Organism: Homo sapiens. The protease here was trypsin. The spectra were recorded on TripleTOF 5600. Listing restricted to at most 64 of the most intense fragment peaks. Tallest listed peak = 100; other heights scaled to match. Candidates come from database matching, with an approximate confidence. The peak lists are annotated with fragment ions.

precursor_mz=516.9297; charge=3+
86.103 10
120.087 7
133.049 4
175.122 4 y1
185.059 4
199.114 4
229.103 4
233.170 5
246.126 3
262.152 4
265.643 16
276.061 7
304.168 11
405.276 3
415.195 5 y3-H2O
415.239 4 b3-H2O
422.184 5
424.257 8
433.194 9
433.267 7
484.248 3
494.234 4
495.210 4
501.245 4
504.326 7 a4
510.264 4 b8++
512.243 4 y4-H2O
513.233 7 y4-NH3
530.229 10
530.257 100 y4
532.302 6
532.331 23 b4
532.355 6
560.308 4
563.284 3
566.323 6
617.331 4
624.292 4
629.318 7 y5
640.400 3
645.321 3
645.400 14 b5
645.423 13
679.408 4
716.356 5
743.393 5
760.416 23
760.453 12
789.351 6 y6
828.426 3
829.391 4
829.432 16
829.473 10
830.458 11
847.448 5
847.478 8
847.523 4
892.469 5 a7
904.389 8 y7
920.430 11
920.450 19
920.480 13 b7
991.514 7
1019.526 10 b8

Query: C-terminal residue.
Arginine (R).

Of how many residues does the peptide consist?
12 amino acid residues.

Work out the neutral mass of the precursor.
M = (m/z − 1.00728) × 3 = 1547.767 Da.

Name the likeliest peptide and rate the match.
RYLVLDC[Carbamidomethyl]VPEER
Posterior probability: 99%

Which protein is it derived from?
Transcription elongation regulator 1 (TCERG1, O14776), residues 1056 to 1067.

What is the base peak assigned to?
The ion at m/z 530.257 is y4, corresponding to the last 4 residues (PEER), charge 1+.

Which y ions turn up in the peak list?
y1, y4, y5, y6 and y7.